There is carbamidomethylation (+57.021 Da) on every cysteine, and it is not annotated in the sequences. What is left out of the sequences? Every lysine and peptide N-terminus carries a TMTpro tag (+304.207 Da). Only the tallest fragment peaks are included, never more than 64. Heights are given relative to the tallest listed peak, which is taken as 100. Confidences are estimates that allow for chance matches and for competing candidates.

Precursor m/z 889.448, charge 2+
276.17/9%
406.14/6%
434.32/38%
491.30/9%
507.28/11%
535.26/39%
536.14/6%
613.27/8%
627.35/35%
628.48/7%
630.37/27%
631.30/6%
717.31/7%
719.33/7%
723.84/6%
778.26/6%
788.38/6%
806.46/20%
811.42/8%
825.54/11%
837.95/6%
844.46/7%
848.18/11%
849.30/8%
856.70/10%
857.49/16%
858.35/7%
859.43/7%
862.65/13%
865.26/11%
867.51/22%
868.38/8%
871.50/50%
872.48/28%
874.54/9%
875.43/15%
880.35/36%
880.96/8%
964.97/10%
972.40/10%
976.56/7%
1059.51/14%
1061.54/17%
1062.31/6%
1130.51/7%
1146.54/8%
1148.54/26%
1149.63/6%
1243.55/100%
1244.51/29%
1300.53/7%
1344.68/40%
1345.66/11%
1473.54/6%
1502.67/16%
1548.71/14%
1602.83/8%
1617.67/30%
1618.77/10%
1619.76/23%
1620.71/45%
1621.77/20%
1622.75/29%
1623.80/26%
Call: ETPSSSPASPQETR (prob. 99%)
Formula: C67[13C]7H121N19[15N]2O29
Monoisotopic mass: 1776.8815 Da
Intensity explained: 51%
Backbone bonds with an ion: 8 of 13
Protein match: Sorbin and SH3 domain-containing protein 1 (SORBS1, Q9BX66)
Matched peaks:
m/z 276.17: y2
m/z 406.14: a1
m/z 434.32: b1
m/z 507.28: a2
m/z 535.26: b2
m/z 536.14: b2 isotope
m/z 613.27: y5-NH3 or y12-H2O^2
m/z 630.37: y5
m/z 631.30: y5 isotope
m/z 717.31: y6
m/z 719.33: b4
m/z 806.46: b5
m/z 867.51: y8-H2O
m/z 875.43: b6-H2O
m/z 880.35: p-H2O^2
m/z 972.40: y9
m/z 1059.51: y10
m/z 1061.54: b8
m/z 1130.51: b9-H2O
m/z 1146.54: y11
m/z 1148.54: b9
m/z 1149.63: b9 isotope
m/z 1243.55: y12
m/z 1244.51: y12 isotope
m/z 1344.68: y13
m/z 1345.66: y13 isotope
m/z 1502.67: b12

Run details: Source species: Homo sapiens. Experimental condition: strain: HEK293; material: streptavidin pulldown of cell lysate; extract: biotinylated proteins (BASU proximity labelling, streptavidin enrichment); mixed conditions: ZIKV sfRNA-BoxB or control RNA motif, Zika virus or mock infection. Enzymatic digestion was performed using trypsin. The peptide ions were fragmented by CID; the mass spectrometer was Q Exactive HF. The fragment scans are low resolution (about ±0.5 m/z).